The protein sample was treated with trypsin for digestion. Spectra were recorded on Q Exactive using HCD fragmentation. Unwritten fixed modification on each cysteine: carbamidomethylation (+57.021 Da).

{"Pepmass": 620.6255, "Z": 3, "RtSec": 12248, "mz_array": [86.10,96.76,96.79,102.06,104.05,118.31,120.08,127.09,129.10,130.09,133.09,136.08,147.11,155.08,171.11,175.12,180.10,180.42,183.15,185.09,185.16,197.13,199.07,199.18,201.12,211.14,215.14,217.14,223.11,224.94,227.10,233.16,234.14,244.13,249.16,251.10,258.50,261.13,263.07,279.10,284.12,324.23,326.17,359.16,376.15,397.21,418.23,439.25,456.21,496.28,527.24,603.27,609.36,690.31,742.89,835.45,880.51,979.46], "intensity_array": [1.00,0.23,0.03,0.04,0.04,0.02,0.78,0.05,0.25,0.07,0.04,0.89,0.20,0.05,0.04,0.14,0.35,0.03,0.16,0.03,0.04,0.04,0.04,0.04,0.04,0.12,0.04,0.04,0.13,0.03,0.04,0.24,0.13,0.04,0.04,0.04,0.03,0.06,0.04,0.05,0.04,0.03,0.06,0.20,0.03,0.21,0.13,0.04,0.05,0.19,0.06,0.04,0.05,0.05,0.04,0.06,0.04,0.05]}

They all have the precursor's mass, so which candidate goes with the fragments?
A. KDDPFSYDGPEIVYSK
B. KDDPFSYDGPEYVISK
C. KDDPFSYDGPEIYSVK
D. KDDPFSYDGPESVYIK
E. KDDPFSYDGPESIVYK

KDDPFSYDGPEIVYSK, candidate A. b and y ions that find a matching peak: 12 for A, 10 for B, 10 for C, 9 for D and 9 for E.

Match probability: 99%
Ions assigned:
86.10: immonium L/I
102.06: immonium E
120.08: immonium F
127.09: int. GP-CO
129.10: y1-H2O
130.09: y1-NH3
136.08: immonium Y
147.11: y1
155.08: int. GP
223.11: int. SY-CO
227.10: b2-NH3
234.14: y2
244.13: b2
251.10: int. SY
279.10: int. YD
284.12: int. GPE
359.16: b3
397.21: y3
418.23: y7^2
439.25: int. PEIV
456.21: b4
496.28: y4
603.27: b5
609.36: y5
690.31: b6
835.45: y7